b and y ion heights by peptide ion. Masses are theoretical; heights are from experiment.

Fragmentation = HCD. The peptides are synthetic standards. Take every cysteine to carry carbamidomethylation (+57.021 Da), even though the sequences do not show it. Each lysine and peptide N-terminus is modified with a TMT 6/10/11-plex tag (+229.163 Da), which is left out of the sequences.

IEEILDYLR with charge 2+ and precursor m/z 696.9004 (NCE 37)
451.2664 100 <y3>
942.5345 97 <b6>
175.1190 50 <y1>
601.3395 35 <b3>
714.4235 34 <b4>
1050.5466 25 <y8>
343.2543 20 <b1>
472.2969 17 <b2>
1105.5979 17 <b7>
827.5076 13 <b5>
921.5040 13 <y7>
792.4614 12 <y6>
1218.6819 10 <b8>
566.2933 5 <y4>
679.3774 5 <y5>
288.2030 4 <y2>

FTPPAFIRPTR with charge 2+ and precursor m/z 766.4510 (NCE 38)
377.2386 100 <b1>
478.2863 84 <b2>
1054.6156 44 <y9>
373.2194 27 <y3>
527.8115 27 <y9^2+>
175.1190 21 <y1>
890.4974 20 <b6>
580.3449 18 <b8^2+>
479.2851 17 <y8^2+>
743.4290 15 <b5>
1155.6633 12 <y10>
679.3951 11 <b10^2+>
957.5629 10 <y8>
578.3353 8 <y10^2+>
1003.5814 8 <b7>

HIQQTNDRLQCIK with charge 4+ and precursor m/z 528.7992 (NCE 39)
367.2291 100 <b1>
376.2757 35 <y1>
480.3132 30 <b2>
304.6895 23 <b3^2+>
688.8795 23 <y9^2+>
638.3557 16 <y8^2+>
752.9088 14 <y10^2+>
523.8207 11 <y6^2+>
608.3718 10 <b3>
489.3598 9 <y2>
184.1182 8 <b1^2+>
649.3904 7 <y3>
368.7188 6 <b4^2+>
581.3342 5 <y7^2+>
816.9381 3 <y11^2+>
240.6602 2 <b2^2+>
732.3995 2 <b10^2+>
777.4490 2 <y4>
611.8281 1 <b8^2+>
736.4304 1 <b4>
890.5331 1 <y5>

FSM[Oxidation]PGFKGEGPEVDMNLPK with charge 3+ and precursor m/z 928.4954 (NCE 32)
473.3285 100 <y2>
831.4960 28 <y5>
976.9951 22 <b14^2+>
1087.0900 21 <y16^2+>
728.3890 20 <b9^2+>
377.2386 15 <b1>
611.3060 15 <b3>
946.5229 13 <y6>
869.9474 12 <b12^2+>
919.4816 12 <b13^2+>
586.4125 11 <y3>
700.4555 11 <y4>
1099.5367 11 <b16^2+>
464.2707 10 <b2>
376.2757 9 <y1>
1156.0787 9 <b17^2+>
635.3569 8 <b7^2+>
1045.5913 8 <y7>
756.8997 7 <b10^2+>
936.5187 6 <y13^2+>
1328.7081 6 <y10>
1204.6052 4 <b18^2+>
663.8677 3 <b8^2+>
1010.0529 3 <y14^2+>
1042.5153 3 <b15^2+>
636.3470 2 <y9^2+>
1271.6866 2 <y9>
1514.7722 2 <y12>

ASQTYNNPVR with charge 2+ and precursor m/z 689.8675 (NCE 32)
1008.4948 100 <b7>
175.1190 92 <y1>
1078.5276 62 <y9>
301.2073 56 <b1>
894.4518 51 <b6>
1204.6160 38 <b9>
617.3456 33 <b4>
991.4955 30 <y8>
371.2401 27 <y3>
780.4089 27 <b5>
516.2979 26 <b3>
762.3893 21 <y6>
863.4370 21 <y7>
388.2393 18 <b2>
485.2831 11 <y4>
599.3260 10 <y5>
1105.5476 7 <b8>

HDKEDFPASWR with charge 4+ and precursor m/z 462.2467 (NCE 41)
542.2954 100 <b5^2+>
519.2674 46 <y4>
616.3202 45 <y5>
448.2303 30 <y3>
361.8660 28 <b5^3+>
175.1190 25 <y1>
241.6317 22 <b2^2+>
367.2291 22 <b1>
482.2561 19 <b2>
184.1182 18 <b1^2+>
420.2606 17 <b3^2+>
484.7819 13 <b4^2+>
323.5237 11 <b4^3+>
280.5095 10 <b3^3+>
308.6637 9 <y5^2+>
361.1983 6 <y2>
615.8296 4 <b6^2+>
763.3886 2 <y6>

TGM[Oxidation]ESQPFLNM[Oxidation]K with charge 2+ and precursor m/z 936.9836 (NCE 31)
994.5593 100 <y6>
879.4080 84 <b6>
376.2757 54 <y1>
331.2179 32 <b1>
637.3541 29 <y3>
1209.6499 27 <y8>
664.3173 23 <b4>
1236.6132 21 <b9>
750.4381 19 <y4>
751.3494 19 <b5>
1123.5292 19 <b8>
523.3112 16 <y2>
1122.6179 13 <y7>
388.2393 12 <b2>
1350.6561 12 <b10>
535.2748 8 <b3>
1338.6925 8 <y9>
1542.7494 7 <y11>
497.7833 5 <y6^2+>

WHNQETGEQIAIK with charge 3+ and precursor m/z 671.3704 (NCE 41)
376.2757 100 <y1>
560.3969 93 <y3>
489.3598 60 <y2>
553.3084 60 <b2>
334.1793 51 <b3^2+>
398.2086 46 <b4^2+>
416.2495 41 <b1>
667.3514 34 <b3>
462.7299 26 <b5^2+>
673.4810 23 <y4>
277.1579 19 <b2^2+>
795.4099 14 <b4>
924.4525 12 <b5>
541.7645 10 <b7^2+>
513.2537 8 <b6^2+>
606.2858 8 <b8^2+>
801.5396 5 <y5>
1211.5642 5 <b8>
1082.5217 4 <b7>
1025.5002 3 <b6>
670.3151 2 <b9^2+>
987.6036 2 <y7>
930.5822 1 <y6>

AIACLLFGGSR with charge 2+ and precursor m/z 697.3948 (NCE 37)
301.2073 100 <b1>
758.4432 83 <b5>
980.4982 74 <y9>
871.5273 67 <b6>
645.3591 65 <b4>
414.2914 55 <b2>
1093.5823 55 <y10>
175.1190 39 <y1>
485.3285 33 <b3>
909.4611 30 <y8>
523.2623 20 <y5>
636.3464 19 <y6>
376.1939 17 <y4>
1018.5957 17 <b7>
749.4304 16 <y7>
1219.6707 13 <b10>
1075.6172 10 <b8>
319.1725 6 <y3>
1132.6387 6 <b9>
262.1510 4 <y2>

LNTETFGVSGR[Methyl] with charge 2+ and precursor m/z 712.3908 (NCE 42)
189.1346 100 <y1>
343.2543 76 <b1>
457.2972 44 <b2>
687.3875 42 <b4>
992.5250 38 <b7>
788.4351 35 <b5>
737.3940 24 <y7>
558.3448 22 <b3>
489.2780 21 <y5>
1081.5272 20 <y10>
333.1881 19 <y3>
246.1561 18 <y2>
636.3464 14 <y6>
935.5035 13 <b6>
967.4843 10 <y9>
866.4366 7 <y8>
1091.5934 6 <b8>
1178.6255 3 <b9>
1235.6470 2 <b10>